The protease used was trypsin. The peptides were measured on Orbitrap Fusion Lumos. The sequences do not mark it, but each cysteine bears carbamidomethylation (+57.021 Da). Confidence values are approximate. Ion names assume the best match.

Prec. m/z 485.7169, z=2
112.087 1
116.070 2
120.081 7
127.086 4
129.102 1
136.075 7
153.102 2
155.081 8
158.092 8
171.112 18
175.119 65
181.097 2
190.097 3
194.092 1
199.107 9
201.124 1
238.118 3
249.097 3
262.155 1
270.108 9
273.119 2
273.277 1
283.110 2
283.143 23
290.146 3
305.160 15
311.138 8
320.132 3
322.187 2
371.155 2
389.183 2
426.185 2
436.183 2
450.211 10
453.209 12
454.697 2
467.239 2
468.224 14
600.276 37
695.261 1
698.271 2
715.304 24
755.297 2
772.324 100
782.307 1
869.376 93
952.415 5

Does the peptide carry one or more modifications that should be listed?
No modifications to list.

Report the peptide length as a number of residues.
It has 8 residues.

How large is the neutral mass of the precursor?
969.419 Da. Working: subtract the proton mass 1.00728 from the m/z, then multiply by 2.

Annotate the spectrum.
imm R-17 (112.087), imm F (120.081), internal PG-28 (127.086), imm Y (136.075), internal PG (155.081), y1-17 (158.092), a2 (171.112), y1 (175.119), b2-18 (181.097), b2 (199.107), b3-18 (238.118), internal PGD (270.108), y2-17 (273.119), internal FY-28 (283.143), y2 (290.146), internal FY (311.138), b4 (371.155), y7-18^2 (426.185), y3-17 (436.183), y3 (453.209), y4 (600.276), internal PGDFYD (695.261), y5-17 (698.271), y5 (715.304), y6-17 (755.297), y6 (772.324), y7 (869.376)

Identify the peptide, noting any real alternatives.
  TPGDFYDR [99%]